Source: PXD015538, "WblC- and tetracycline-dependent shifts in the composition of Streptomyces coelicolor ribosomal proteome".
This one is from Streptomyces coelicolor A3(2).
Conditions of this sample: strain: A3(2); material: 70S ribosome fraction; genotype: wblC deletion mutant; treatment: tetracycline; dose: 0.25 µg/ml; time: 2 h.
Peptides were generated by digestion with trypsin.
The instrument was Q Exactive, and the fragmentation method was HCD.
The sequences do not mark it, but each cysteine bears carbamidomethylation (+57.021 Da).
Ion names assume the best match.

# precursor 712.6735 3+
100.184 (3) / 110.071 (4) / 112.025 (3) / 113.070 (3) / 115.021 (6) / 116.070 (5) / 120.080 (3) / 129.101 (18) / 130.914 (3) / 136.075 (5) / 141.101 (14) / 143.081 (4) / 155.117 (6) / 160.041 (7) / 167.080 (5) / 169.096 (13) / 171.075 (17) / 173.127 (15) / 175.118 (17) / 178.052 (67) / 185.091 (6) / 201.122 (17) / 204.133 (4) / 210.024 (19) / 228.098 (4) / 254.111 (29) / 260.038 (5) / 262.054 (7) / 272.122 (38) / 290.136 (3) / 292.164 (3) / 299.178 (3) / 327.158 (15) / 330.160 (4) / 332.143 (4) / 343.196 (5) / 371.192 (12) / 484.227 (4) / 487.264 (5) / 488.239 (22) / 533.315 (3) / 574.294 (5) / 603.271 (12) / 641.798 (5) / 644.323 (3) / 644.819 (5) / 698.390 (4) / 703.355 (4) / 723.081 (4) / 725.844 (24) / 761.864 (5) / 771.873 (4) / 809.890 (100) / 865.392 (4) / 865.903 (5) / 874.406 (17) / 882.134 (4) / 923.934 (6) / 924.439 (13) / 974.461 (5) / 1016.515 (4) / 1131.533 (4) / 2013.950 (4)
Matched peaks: 332.143 y3 +PES, 488.239 y4 +R, 603.271 y5 +D, 641.798 y11^2+, 725.844 y13^2+ +PA, 809.890 y15^2+ +PA, 874.406 y16^2+ +E, 923.934 y17^2+ +V, 974.461 y18^2+ +T, 290.136 b3 +STT, 865.392 y16-H2O^2+, 865.903 y16-NH3^2+, 171.075 b2-H2O, 272.122 b3-H2O, 371.192 b4-H2O, 2013.950 b19-NH3, 141.101 int. PA-CO, 169.096 int. PA, 173.127 int. TV-CO, 201.122 int. TV, 924.439 y17^2+ 13C
Best match: STTVEPAPAPERAPEDRPES - 0.90
Calculated mass: 2135.0131 Da; Share of listed intensity explained: 52%; Bond coverage: 9 of 19; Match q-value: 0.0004; Neutral mass: 2134.999 Da; Order taken from the database: S1-T2, P6-A7, P8-A9, P10-E15, P18-S20